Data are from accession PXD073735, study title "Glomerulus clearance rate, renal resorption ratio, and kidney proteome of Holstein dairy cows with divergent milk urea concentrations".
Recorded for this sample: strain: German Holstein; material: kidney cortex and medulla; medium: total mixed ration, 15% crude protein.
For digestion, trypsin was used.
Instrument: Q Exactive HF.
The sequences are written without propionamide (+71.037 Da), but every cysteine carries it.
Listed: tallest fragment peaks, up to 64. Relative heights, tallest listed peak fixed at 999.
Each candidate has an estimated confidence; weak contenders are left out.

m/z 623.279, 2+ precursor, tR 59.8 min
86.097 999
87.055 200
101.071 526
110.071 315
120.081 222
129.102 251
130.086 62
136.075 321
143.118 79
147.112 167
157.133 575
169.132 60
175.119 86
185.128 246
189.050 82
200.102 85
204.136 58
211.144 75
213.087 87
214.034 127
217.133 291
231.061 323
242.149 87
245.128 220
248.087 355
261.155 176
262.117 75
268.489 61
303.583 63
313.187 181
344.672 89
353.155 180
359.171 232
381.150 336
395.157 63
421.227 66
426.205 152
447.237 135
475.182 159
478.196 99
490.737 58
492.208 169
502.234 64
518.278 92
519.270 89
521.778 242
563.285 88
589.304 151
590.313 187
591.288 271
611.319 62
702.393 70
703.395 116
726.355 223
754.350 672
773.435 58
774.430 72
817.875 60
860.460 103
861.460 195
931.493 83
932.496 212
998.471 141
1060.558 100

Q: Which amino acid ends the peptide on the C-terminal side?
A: Aspartate, written D.

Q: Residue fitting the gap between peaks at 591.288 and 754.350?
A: Subtraction gives 163.062, which matches the residue mass of tyrosine (Y) (163.063).

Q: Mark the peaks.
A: y2 at 248.09, y3 at 395.16, y4 at 492.21, b4 at 381.15, b6 at 591.29, b7 at 754.35, b8++ at 426.21, b9 at 998.47, y2-NH3 at 231.06, y4-NH3 at 475.18, b9-H2O++ at 490.74, a4 at 353.16, a7 at 726.36, internal PL at 211.14, internal PF-CO at 217.13, internal PF at 245.13, internal FN at 262.12, internal PFN at 359.17, immonium L/I at 86.10, immonium N at 87.06, immonium H at 110.07, immonium F at 120.08, immonium Y at 136.08

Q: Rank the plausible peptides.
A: DAGHPLYPFND [very high, 99%]

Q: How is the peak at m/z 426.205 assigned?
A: The peak at m/z 426.205 belongs to b8++, i.e. the first 8 residues (DAGHPLYP), charge 2+.

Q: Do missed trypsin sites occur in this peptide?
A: The peptide contains none.

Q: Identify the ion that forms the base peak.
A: Ion: immonium L/I. m/z: 86.097. Corresponds to the immonium ion of leucine or isoleucine.